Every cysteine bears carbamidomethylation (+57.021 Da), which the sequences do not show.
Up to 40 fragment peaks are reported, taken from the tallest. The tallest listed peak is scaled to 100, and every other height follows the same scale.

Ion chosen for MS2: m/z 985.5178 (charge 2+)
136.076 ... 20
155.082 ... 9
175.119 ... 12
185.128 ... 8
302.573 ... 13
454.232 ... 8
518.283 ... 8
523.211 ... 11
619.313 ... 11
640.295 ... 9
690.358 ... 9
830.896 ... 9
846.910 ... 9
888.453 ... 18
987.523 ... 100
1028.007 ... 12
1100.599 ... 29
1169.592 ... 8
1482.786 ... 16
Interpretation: ALTSDGPDIIPSLAPAFER (prob. 90%)
Calculated monoisotopic mass: 1969.0157 Da
Mass error: +2.7 ppm
Bond coverage: 7 of 18
Source protein: F-actin-capping protein subunit alpha (ASPBRDRAFT_112030, A0A1L9V1W9)
Residues: 29-47
Taxon: Aspergillus brasiliensis
Precursor neutral mass: 1969.021 Da
Residues whose order the peaks leave open: A1-L2, T3-D5, G6-I9, P11-L13, P15-E18
Peak identities: [(987.52, "y9+"), (1100.60, "y10+"), (1482.79, "y14+"), (175.12, "y1+"), (619.31, "y5+"), (690.36, "y6+"), (155.08, "int GP"), (185.13, "b2+")]

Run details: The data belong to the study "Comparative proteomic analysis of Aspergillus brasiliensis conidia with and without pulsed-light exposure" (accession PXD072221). The sample was taken from Aspergillus brasiliensis CBS 101740. Recorded for this sample: strain: CBS 101740; material: conidia; treatment: pulsed light; dose: 1.24 J/cm2. The sample was digested using trypsin. Spectra were acquired on Q Exactive HF.